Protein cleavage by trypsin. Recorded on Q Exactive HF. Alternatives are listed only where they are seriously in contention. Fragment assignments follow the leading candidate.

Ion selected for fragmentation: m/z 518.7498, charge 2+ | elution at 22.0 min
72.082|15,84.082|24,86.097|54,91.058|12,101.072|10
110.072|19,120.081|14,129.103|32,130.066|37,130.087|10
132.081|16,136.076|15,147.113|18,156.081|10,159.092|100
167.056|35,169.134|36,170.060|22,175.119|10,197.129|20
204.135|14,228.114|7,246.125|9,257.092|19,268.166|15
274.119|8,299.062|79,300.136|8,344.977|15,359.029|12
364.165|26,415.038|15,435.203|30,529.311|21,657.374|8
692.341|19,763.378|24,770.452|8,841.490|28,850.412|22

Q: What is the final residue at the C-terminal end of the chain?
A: Lysine [K].

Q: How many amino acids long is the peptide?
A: A total of 10 residues.

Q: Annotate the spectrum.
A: y1 at 147.113 | y2 at 204.135 | y3 at 364.165 | y4 at 435.203 | y7 at 692.341 | y8 at 763.378 | y9 at 850.412 | b2 at 274.119 | y1-H2O at 129.103 | y1-NH3 at 130.087 | a2 at 246.125 | K-NH3 immonium at 84.082 | L/I immonium at 86.097 | W immonium at 159.092

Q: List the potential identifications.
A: {"WSAGSIAC(cam)GK": 0.99}

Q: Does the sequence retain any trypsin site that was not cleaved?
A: No site was missed.

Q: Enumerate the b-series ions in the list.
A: b2.

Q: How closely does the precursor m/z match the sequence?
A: Since the calculated m/z is 518.7477, the error works out to +4.1 ppm.